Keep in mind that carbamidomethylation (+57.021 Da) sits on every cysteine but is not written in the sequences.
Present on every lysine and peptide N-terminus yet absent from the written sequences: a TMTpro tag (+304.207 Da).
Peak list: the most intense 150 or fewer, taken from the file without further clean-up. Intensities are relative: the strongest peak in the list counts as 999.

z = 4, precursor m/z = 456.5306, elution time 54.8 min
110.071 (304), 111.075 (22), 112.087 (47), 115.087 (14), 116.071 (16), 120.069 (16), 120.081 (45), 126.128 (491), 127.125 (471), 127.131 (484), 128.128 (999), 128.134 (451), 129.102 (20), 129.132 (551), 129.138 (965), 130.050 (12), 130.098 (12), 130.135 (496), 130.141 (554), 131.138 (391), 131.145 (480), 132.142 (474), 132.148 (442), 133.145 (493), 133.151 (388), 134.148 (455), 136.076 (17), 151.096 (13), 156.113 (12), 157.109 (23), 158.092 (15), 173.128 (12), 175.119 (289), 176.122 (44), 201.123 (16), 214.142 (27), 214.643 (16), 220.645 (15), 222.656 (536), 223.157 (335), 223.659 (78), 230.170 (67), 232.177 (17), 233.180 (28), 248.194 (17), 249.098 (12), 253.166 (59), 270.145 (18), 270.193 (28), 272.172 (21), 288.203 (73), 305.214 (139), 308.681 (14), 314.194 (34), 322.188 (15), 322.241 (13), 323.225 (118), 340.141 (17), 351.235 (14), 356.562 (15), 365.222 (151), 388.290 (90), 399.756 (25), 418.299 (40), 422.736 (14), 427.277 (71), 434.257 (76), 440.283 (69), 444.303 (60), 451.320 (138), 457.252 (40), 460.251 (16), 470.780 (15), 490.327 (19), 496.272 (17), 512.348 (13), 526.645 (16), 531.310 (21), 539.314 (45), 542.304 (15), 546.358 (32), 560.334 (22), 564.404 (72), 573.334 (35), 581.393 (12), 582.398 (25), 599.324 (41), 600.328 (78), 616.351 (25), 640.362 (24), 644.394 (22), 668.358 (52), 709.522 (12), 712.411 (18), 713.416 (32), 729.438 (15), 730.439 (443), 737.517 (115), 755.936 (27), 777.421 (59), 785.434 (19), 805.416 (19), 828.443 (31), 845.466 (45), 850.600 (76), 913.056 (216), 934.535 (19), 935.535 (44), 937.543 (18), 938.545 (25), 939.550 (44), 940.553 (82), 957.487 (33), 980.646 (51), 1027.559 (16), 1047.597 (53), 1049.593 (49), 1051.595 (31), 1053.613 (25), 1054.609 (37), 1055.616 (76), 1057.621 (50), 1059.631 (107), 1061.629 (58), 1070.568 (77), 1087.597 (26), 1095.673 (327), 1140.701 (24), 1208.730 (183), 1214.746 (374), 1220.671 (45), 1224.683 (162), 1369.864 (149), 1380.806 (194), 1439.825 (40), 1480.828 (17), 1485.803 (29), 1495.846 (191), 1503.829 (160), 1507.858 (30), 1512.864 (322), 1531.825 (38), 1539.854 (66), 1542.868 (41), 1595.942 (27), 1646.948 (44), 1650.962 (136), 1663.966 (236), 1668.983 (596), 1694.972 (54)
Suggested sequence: KLEDLGDLRR, probability 99%
Modified residues: only the fixed ones; Chemical formula: C67[13C]14H141N19[15N]4O23; Cleavages seen: 7 of 9
What each peak is: 112.087 = imm R-NH3, 126.128 = tag reporter, 127.125 = tag reporter, 127.131 = tag reporter, 128.128 = tag reporter, 128.134 = tag reporter, 129.132 = tag reporter, 129.138 = tag reporter, 130.135 = tag reporter, 130.141 = tag reporter, 131.138 = tag reporter, 131.145 = tag reporter, 132.142 = tag reporter, 132.148 = tag reporter, 133.145 = tag reporter, 133.151 = tag reporter, 134.148 = tag reporter, 157.109 = y1-H2O, 158.092 = y1-NH3, 175.119 = y1, 176.122 = y1 M+1, 214.142 = y3-NH3 2+, 214.643 = y3-NH3 2+ M+1, 222.656 = y3 2+, 223.157 = y3 2+ M+1, 223.659 = y3 2+ M+2, 305.214 = tag ion, 308.681 = y5 2+, 314.194 = y2-NH3, 365.222 = y6 2+, 422.736 = y7 2+, 427.277 = y3-NH3, 444.303 = y3, 490.327 = b3 2+, 542.304 = y4-NH3, 599.324 = y5-NH3, 616.351 = y5, 709.522 = a1, 712.411 = y6-NH3, 729.438 = y6, 737.517 = b1, 850.600 = b2

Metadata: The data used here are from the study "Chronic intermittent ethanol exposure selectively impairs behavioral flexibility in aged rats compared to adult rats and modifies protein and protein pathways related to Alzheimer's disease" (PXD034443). Sample: Rattus norvegicus. The sample: material: hippocampus; time: young adult (8 weeks old at start); tmt mix: ethanol gavage and water gavage rats; fraction: 6. Digestion of the proteins employed trypsin. The experiment used Q Exactive HF as its mass spectrometer.